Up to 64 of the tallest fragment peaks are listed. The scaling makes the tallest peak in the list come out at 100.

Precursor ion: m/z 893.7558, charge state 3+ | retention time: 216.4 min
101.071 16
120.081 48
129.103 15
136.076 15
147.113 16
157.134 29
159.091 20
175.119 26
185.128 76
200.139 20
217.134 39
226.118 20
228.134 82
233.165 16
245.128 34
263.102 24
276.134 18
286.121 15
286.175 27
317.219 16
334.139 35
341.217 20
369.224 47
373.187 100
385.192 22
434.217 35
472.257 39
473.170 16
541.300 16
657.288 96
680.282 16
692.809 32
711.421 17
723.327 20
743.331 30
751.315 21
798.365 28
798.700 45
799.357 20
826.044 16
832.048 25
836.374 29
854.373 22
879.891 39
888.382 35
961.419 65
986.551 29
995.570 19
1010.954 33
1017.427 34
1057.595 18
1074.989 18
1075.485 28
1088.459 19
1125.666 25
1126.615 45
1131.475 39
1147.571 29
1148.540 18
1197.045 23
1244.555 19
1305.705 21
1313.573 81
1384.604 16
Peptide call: IATPFQVYSWTAPQAEHAMDC(cam)VR selected as M+1
Chance of being right: 90%
PTMs: carbamidomethylation on C21; Calculated mass: 2677.2417 Da; Bonds covered: 17 of 22; Protein match: Clustered mitochondria protein homolog (CLUH, O75153); Taxon: Homo sapiens; Measured neutral mass: 2678.246 Da (M+1 peak); Stretches of unproven order: I1-A2, P4-F5, P13-Q14, M19-D20, C21-V22
Peak labels: 101.07 immonium Q, 120.08 immonium F, 136.08 immonium Y, 157.13 a2, 159.09 immonium W, 175.12 y1, 185.13 b2, 200.14 int(QV-CO), 217.13 int(PF-CO), 226.12 int(PQ), 228.13 int(QV), 245.13 int(PF), 276.13 int(FQ), 286.18 b3, 373.19 int(PFQ), 434.22 y3, 472.26 int(PFQV), 657.29 y11++, 680.28 y5, 692.81 y12++, 743.33 y13++, 751.32 y6, 798.37 y20+++, 798.70 y20+++ isotope, 832.05 y21+++, 836.37 y14++, 879.89 y15++, 888.38 y7, 961.42 y16++, 1010.95 y17++, 1017.43 y8, 1074.99 y18++, 1075.49 y18++ isotope, 1088.46 y9, 1197.05 y20++, 1313.57 y11, 1384.60 y12

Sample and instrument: The analysed material came from Homo sapiens. The sample: material: cell line; strain: A2780. Digest: trypsin. Precursors were fragmented using HCD.